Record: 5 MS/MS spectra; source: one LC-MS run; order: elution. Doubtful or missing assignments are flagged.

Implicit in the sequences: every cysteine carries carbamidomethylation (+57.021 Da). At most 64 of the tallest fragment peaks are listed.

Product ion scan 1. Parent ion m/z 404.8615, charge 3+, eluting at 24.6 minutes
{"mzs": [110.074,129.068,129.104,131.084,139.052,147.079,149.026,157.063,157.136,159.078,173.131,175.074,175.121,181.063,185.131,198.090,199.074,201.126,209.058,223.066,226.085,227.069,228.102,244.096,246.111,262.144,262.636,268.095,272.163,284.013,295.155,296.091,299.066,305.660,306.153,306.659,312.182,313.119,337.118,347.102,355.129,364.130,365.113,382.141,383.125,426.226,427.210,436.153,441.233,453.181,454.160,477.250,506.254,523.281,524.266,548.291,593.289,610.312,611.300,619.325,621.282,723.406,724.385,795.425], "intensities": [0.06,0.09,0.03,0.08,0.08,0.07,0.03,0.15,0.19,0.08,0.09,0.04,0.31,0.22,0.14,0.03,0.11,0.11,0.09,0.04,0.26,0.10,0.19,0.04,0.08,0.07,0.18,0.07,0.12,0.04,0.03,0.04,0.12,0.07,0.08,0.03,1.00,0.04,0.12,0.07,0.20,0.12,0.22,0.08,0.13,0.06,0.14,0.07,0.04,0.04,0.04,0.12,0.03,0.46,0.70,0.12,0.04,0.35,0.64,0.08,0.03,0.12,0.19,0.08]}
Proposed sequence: ENSSALSPN(deam)HR (high)
Precursor mass error: +7.9 ppm
Matched intensity: 59%
Protein: Transcription factor E2F8 (E2F8, A0AVK6)
Fragment ions: {"110.074": "Imm-H", "131.084": "int(SA-CO)", "147.079": "int(SS-CO)", "157.063": "int(SS-H2O)", "157.136": "int(AL-CO)", "159.078": "int(SA)", "173.131": "int(LS-CO)", "175.074": "int(SS)", "175.121": "y1", "185.131": "int(AL)", "201.126": "int(LS)", "226.085": "b2-H2O", "227.069": "b2-NH3", "228.102": "int(SSA-H2O)", "244.096": "b2", "246.111": "int(SSA)", "262.636": "y4^2", "272.163": "int(SAL)", "295.155": "y2-NH3", "306.153": "y5^2", "312.182": "y2", "313.119": "b3-H2O", "427.210": "y3", "506.254": "y4-H2O", "524.266": "y4", "593.289": "y5-H2O", "611.300": "y5", "724.385": "y6", "795.425": "y7"}

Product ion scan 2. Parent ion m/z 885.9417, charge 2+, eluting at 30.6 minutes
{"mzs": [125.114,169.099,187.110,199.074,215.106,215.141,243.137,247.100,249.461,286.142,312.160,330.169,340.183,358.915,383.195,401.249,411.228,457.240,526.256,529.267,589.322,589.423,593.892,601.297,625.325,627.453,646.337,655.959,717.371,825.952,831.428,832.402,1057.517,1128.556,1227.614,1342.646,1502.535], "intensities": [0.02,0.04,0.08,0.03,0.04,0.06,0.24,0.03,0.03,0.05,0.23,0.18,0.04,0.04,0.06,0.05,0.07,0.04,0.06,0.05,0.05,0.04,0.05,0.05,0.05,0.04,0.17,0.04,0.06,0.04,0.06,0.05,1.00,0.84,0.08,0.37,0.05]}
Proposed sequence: IESVN(deam)VAPENAGTQQGR (high)
Precursor mass error: +8.2 ppm
Matched intensity: 86%
Protein: Transcription factor E2F8 (E2F8, A0AVK6)
Fragment ions: {"169.099": "int(AP)", "187.110": "int(SV)", "215.106": "int(VN(deam))", "215.141": "a2", "243.137": "b2", "286.142": "int(N(deam)VA)", "312.160": "b3-H2O", "330.169": "b3", "383.195": "int(N(deam)VAP)", "411.228": "b4-H2O", "526.256": "b5-H2O", "529.267": "y10^2", "589.322": "y5", "625.325": "b6-H2O", "646.337": "y6", "717.371": "y7", "831.428": "y8", "1057.517": "y10", "1128.556": "y11", "1227.614": "y12", "1342.646": "y13"}

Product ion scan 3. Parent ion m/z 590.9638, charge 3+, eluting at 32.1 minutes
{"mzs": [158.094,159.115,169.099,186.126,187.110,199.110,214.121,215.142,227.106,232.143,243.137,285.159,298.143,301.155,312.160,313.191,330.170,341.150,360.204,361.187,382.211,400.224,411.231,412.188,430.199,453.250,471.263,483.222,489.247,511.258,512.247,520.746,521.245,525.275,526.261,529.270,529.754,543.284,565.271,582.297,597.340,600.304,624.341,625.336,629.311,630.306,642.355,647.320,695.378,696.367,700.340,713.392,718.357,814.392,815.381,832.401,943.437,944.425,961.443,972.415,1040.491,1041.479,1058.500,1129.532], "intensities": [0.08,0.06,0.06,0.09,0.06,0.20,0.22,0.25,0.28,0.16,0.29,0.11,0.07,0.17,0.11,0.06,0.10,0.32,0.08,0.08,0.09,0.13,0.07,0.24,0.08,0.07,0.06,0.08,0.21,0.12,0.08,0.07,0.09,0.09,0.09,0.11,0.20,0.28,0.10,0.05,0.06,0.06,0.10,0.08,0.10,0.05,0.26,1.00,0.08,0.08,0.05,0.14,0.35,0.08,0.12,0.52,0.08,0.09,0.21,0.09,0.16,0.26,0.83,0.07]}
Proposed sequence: IESVNVAPENAGTQQ(deam)GR (low); alternatively IESVNVAPENAGTQ(deam)QGR (low)
The fragments leave the site open.
Protein: Transcription factor E2F8 (E2F8, A0AVK6)
Fragment ions under the best match: {"158.094": "y1-NH3", "159.115": "int(SV-CO)", "169.099": "int(AP)", "186.126": "int(VN-CO)", "187.110": "int(SV)", "199.110": "int(PE-CO)", "214.121": "int(VN)", "215.142": "a2", "227.106": "int(PE)", "232.143": "y2", "243.137": "b2", "285.159": "int(NVA)", "298.143": "int(APE)", "301.155": "int(SVN)", "312.160": "b3-H2O", "313.191": "int(VNV)", "330.170": "b3", "341.150": "int(PEN)", "361.187": "y3", "382.211": "int(NVAP)", "400.224": "int(SVNV)", "411.231": "b4-H2O", "412.188": "int(APEN)", "430.199": "int(ESVN)", "489.247": "y4", "520.746": "y10-H2O^2", "521.245": "y10-NH3^2", "525.275": "b5-H2O", "526.261": "b5-NH3", "529.754": "y10^2", "543.284": "b5", "565.271": "y11^2", "624.341": "b6-H2O", "629.311": "y6-H2O", "642.355": "b6", "647.320": "y6", "695.378": "b7-H2O", "696.367": "b7-NH3", "700.340": "y7-H2O", "713.392": "b7", "718.357": "y7", "814.392": "y8-H2O", "815.381": "y8-NH3", "832.401": "y8", "943.437": "y9-H2O", "944.425": "y9-NH3", "961.443": "y9", "1040.491": "y10-H2O", "1041.479": "y10-NH3", "1058.500": "y10", "1129.532": "y11"}

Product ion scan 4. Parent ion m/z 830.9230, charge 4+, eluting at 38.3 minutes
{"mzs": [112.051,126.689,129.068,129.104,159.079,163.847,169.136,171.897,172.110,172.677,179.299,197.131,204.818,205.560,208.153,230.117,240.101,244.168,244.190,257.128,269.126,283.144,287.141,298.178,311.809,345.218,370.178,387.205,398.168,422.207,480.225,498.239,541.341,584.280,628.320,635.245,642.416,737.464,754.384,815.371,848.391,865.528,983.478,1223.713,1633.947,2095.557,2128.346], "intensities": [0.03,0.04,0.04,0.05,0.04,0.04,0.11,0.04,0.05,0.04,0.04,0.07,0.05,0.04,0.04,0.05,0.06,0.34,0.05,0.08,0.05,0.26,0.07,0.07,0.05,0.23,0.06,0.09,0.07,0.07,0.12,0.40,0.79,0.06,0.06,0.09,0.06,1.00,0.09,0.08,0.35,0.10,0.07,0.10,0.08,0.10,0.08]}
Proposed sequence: ATNYDSPVPGQSQPN(deam)GQSVAVTGAQQPVPVTPK (low)
Fragment ions: {"129.068": "int(GA)", "129.104": "y1-H2O", "159.079": "int(TG)", "169.136": "int(PV-CO)", "197.131": "int(PV)", "230.117": "int(TGA)", "244.168": "y2", "257.128": "int(QQ)", "269.126": "b3-H2O", "283.144": "int(PGQ)", "287.141": "b3", "298.178": "int(PVT)", "345.218": "y3", "370.178": "int(PGQS)", "498.239": "int(PGQSQ)", "541.341": "y5", "635.245": "b6-NH3", "737.464": "y7", "848.391": "b8", "865.528": "y8"}

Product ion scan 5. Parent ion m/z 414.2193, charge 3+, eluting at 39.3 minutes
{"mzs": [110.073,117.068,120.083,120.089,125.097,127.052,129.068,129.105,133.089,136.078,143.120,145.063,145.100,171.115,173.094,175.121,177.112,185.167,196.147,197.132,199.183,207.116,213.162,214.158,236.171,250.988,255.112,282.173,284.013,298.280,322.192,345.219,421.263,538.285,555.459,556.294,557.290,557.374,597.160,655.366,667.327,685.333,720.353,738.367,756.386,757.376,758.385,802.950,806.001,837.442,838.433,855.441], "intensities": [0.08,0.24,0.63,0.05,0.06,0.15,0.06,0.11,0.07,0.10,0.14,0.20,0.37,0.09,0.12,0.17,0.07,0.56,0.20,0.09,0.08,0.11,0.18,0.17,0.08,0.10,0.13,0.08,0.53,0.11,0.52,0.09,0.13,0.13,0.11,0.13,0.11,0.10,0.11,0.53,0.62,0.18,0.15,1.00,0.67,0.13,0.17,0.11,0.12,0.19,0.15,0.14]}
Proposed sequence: GSQLVAESFFR (high)
Precursor mass error: +9.1 ppm
Matched intensity: 57%
Protein: Transcription factor E2F8 (E2F8, A0AVK6)
Fragment ions: {"117.068": "a2", "120.083": "Imm-F", "127.052": "b2-H2O", "143.120": "int(VA-CO)", "145.063": "b2", "171.115": "int(VA)", "175.121": "y1", "185.167": "int(LV-CO)", "213.162": "int(LV)", "255.112": "b3-H2O", "322.192": "y2", "538.285": "y4-H2O", "556.294": "y4", "667.327": "y5-H2O", "685.333": "y5", "738.367": "y6-H2O", "756.386": "y6", "837.442": "y7-H2O", "855.441": "y7"}

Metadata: Taxonomy: Homo sapiens. Digestion: trypsin. How were the ions fragmented? By HCD.